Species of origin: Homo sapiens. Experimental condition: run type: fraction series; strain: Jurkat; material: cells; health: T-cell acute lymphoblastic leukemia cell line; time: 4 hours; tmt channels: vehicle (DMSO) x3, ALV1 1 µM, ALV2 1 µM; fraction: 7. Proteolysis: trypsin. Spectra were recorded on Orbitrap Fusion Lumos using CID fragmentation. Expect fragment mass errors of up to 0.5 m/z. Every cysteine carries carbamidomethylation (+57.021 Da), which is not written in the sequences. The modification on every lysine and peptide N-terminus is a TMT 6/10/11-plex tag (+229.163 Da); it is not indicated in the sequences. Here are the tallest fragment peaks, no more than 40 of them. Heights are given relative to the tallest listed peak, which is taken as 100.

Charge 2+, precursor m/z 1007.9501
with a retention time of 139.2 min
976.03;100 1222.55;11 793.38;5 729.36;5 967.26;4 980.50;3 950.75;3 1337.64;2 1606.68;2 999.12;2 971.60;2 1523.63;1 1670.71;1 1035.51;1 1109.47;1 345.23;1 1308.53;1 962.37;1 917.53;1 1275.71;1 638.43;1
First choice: DM[Oxidation]GEDLECLCQIMR
Posterior probability: 0.99
Mods: oxidation on M2; Molecular formula: C77[13C]4H136N21[15N]O29S4; Precursor mass error: +1.3 ppm; Explained intensity: 19%; Species: Homo sapiens; Order not fixed by the main ion series: M2-E4, C8-L9, C10-R14
Fragment matches: 1222.55 = y9, 793.38 = b5, 980.50 = y7, 1337.64 = y10, 1670.71 = y13, 1035.51 = b7, 1109.47 = y8, 345.23 = b1, 1308.53 = b9